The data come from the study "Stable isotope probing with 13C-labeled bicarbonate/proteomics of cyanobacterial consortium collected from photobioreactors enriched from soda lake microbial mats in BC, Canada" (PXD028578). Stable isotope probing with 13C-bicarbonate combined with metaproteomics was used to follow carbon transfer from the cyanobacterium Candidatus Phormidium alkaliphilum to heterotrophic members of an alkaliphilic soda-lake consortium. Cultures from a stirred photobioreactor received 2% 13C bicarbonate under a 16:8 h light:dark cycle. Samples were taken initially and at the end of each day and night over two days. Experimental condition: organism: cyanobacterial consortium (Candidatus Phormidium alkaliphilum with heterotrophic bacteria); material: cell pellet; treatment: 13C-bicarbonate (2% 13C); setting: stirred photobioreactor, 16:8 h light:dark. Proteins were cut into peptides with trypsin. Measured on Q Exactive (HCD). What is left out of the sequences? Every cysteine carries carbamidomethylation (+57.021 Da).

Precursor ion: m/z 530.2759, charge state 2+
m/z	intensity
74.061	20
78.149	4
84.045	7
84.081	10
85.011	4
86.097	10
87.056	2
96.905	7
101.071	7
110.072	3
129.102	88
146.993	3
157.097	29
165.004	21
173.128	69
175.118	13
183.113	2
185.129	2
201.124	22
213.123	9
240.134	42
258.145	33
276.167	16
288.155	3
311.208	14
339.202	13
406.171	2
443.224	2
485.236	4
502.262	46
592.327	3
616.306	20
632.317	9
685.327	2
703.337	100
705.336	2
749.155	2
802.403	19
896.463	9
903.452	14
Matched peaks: 74.06 [Imm-T], 84.05 [Imm-E-H2O], 87.06 [Imm-N], 129.10 [a2], 157.10 [b2], 173.13 [int VT-CO], 175.12 [y1], 183.11 [int VT-H2O], 201.12 [int VT], 240.13 [b3-H2O], 258.15 [b3], 276.17 [y2], 288.16 [int TVS], 339.20 [b4-H2O], 443.22 [y8-H2O++], 485.24 [y4-NH3], 502.26 [y4], 616.31 [y5], 685.33 [y6-H2O], 703.34 [y6], 802.40 [y7], 903.45 [y8]
Hits:
  GVTVSNPETR [firm, 99%]
Modifications: none
Elemental formula: C43H74N14O17
Monoisotopic mass: 1058.5356 Da
Cleavages seen: 7 of 9
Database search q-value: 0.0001
Neutral mass: 1058.537 Da